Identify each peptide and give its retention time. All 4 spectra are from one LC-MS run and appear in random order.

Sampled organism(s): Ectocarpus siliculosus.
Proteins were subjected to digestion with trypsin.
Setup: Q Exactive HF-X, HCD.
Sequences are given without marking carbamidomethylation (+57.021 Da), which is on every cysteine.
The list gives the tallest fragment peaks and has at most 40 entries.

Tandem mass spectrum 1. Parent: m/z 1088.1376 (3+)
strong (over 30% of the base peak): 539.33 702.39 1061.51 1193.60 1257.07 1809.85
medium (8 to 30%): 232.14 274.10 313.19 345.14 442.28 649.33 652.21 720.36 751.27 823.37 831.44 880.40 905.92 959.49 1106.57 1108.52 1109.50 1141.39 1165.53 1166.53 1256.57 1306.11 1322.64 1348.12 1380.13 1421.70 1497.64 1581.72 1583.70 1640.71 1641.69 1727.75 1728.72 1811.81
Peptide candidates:
* TGDACM[+15.9949]VNM[+15.9949]EPSKPMCVESFQEYPPLGR (confidence 0.99)
Interpreted peaks: [(232.14, "y2"), (274.10, "b3"), (313.19, "int. PSK"), (345.14, "b4"), (442.28, "y4"), (539.33, "y5"), (652.21, "b6"), (702.39, "y6"), (751.27, "b7"), (831.44, "y7"), (959.49, "y8"), (1061.51, "y18++"), (1106.57, "y9"), (1141.39, "b10"), (1193.60, "y10"), (1256.57, "y21++"), (1257.07, "y21++ isotope"), (1306.11, "y22++"), (1322.64, "y11"), (1421.70, "y12"), (1581.72, "y13"), (1809.85, "y15")]
RT: 63.1 min

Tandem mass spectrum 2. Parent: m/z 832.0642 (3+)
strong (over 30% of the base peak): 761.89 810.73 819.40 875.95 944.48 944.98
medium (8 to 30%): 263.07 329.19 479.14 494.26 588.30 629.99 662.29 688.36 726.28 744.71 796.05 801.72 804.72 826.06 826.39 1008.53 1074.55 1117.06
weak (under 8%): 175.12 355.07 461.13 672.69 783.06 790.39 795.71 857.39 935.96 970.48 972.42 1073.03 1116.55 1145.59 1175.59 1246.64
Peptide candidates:
* M[+15.9949]DSEKHIDFSITSPYGQGRPGR (confidence 0.99)
Interpreted peaks: [(175.12, "y1"), (263.07, "b2"), (329.19, "y3"), (461.13, "b4-H2O"), (479.14, "b4"), (494.26, "y9++"), (588.30, "y11++"), (688.36, "y13++"), (726.28, "b6-H2O"), (744.71, "y20+++"), (761.89, "y14++"), (810.73, "prec-CH4SO+++"), (819.40, "y15++"), (826.06, "prec-H2O+++"), (826.39, "prec-NH3+++"), (857.39, "b7"), (875.95, "y16++"), (935.96, "y17-NH3++"), (944.48, "y17++"), (944.98, "y17++ isotope"), (970.48, "y9-NH3"), (972.42, "b8"), (1008.53, "y18++"), (1073.03, "y19++"), (1074.55, "y10"), (1116.55, "y20++"), (1117.06, "y20++ isotope"), (1175.59, "y11")]
RT: 44.7 min

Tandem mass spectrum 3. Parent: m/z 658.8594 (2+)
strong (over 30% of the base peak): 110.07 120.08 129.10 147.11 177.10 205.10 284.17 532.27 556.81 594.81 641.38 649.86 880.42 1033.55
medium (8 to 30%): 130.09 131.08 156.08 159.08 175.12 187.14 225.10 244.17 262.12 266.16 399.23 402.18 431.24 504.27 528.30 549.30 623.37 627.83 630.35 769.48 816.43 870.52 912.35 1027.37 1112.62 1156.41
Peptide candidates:
* GFGGQTKPIFHK (confidence 0.99)
Interpreted peaks: [(110.07, "imm. H"), (120.08, "imm. F"), (129.10, "y1-H2O"), (130.09, "y1-NH3"), (147.11, "y1"), (177.10, "a2"), (205.10, "b2"), (262.12, "b3"), (266.16, "y2-H2O"), (284.17, "y2"), (431.24, "y3"), (528.30, "y9++"), (556.81, "y10++"), (630.35, "y11++"), (641.38, "y5"), (769.48, "y6"), (870.52, "y7"), (1033.55, "b10"), (1112.62, "y10")]
RT: 28.2 min

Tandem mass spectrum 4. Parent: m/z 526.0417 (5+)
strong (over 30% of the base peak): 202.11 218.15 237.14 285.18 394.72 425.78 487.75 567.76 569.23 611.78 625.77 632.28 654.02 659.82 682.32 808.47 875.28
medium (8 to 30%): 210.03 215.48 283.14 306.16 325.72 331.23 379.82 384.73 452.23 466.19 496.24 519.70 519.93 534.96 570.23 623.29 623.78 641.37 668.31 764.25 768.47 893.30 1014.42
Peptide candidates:
* VHK[+14.0157]ECCHGDLLECADDRADLAK (confidence 0.99)
Interpreted peaks: [(218.15, "y2"), (237.14, "b2"), (331.23, "y3"), (379.82, "b9+++"), (394.72, "y7++"), (452.23, "y8++"), (487.75, "y9++"), (567.76, "y10++"), (569.23, "b9++"), (625.77, "b10++"), (632.28, "y11++"), (668.31, "b5"), (682.32, "b11++")]
RT: 34.1 min